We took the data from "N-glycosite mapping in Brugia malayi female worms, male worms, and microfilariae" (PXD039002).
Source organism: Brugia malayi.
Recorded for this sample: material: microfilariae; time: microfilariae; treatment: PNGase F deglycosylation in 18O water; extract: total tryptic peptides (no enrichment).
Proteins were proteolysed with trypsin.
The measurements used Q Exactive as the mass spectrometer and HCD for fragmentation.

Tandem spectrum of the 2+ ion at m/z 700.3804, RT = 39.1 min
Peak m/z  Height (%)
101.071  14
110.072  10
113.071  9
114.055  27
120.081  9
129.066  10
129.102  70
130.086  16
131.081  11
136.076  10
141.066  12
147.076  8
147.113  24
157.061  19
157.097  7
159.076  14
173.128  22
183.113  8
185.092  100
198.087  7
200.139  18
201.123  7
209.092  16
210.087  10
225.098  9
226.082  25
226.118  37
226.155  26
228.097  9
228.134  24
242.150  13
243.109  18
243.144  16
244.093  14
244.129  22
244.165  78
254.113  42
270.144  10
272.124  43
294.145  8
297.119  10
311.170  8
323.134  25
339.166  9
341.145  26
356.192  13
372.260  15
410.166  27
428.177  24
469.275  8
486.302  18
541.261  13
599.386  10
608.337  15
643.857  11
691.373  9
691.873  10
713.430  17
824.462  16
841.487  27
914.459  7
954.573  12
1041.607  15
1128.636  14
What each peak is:
147.113 → y1
244.165 → y2
372.260 → y3
486.302 → y4
599.386 → y5
713.430 → y6
841.487 → y7
954.573 → y8
1041.607 → y9
1128.636 → y10
608.337 → y11^2
643.857 → y12^2
114.055 → b1
185.092 → b2
272.124 → b3
914.459 → b9
129.102 → y1-H2O
130.086 → y1-NH3
226.155 → y2-H2O
469.275 → y4-NH3
824.462 → y7-NH3
254.113 → b3-H2O
341.145 → b4-H2O
428.177 → b5-H2O
541.261 → b6-H2O
157.097 → a2
244.129 → a3
691.373 → precursor-H2O^2
691.873 → precursor-NH3^2
131.081 → int. AS-CO
141.066 → int. AS-H2O
159.076 → int. AS
173.128 → int. SI-CO
183.113 → int. SI-H2O
200.139 → int. NL-CO
201.123 → int. SI
228.134 → int. NL
242.150 → int. IQ
243.109 → int. QN
243.144 → int. NK
356.192 → int. IQN
101.071 → imm Q
Candidate: [Acetyl]-AASSSIQNLNKPK
ID confidence: 0.99
Modified residues: acetylation on the N-terminus
Monoisotopic mass: 1398.7467 Da
Mass error: -0.3 ppm
Explained intensity: 75%
Bonds covered: 12 of 12
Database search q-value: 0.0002
Order not shown by the fragments: none